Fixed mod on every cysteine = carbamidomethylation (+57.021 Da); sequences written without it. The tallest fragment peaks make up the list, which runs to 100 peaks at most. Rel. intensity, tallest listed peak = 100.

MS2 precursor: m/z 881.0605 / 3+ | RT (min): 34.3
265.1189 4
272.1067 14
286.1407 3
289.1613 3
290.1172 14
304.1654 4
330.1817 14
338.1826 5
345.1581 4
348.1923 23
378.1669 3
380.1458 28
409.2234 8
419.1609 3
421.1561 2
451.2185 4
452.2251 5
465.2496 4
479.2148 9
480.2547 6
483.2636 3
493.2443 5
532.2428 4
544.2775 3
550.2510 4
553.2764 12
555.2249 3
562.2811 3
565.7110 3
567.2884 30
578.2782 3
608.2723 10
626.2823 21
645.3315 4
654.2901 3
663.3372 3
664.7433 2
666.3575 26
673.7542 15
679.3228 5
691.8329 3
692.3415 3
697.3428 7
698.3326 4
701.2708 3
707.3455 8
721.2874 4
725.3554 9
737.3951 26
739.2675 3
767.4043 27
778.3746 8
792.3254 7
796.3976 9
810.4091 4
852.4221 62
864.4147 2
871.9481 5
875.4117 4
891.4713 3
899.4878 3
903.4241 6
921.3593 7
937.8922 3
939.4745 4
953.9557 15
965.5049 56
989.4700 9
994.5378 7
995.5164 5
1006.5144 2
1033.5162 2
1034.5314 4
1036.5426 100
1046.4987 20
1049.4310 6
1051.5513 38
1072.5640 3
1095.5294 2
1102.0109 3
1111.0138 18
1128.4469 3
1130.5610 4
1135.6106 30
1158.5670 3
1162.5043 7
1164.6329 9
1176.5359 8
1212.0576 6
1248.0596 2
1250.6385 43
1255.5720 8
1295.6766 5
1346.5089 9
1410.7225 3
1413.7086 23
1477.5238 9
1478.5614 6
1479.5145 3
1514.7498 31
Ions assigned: 1051.55 (y9) | 767.40 (y6) | 666.36 (y5) | 1046.50 (y19^2+) | 1111.01 (y20^2+) | 953.96 (y17^2+) | 272.11 (b3-H2O) | 290.12 (b3) | 553.28 (y4) | 1346.51 (b13) | 989.47 (y18^2+) | 1164.63 (y10) | 1477.52 (b14) | 1176.54 (y21^2+) | 1255.57 (y23^2+) | 994.54 (y8) | 1212.06 (y22^2+) | 903.42 (y16^2+) | 452.23 (y3) | 1295.68 (y11) | 1034.53 (y9-NH3) | 1102.01 (y20-H2O^2+) | 289.16 (y2) | 419.16 (int SAME) | 421.16 (b4)
First choice: MSAMENATSNATDMIGNLTLTYNR, carrying a sodium ion in place of a proton (+21.982 Da) at an undetermined site 90%
Protein: ATP synthase gamma chain (atpG, Q1CX34) | Position in protein: 250-273

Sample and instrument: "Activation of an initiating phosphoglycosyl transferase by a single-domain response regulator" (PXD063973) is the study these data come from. Sample from Myxococcus xanthus DK 1622. Recorded for this sample: strain: DK1622 background; material: cells. Proteins were subjected to digestion with trypsin. The peptide ions were fragmented by HCD; the mass spectrometer was Orbitrap Exploris 480.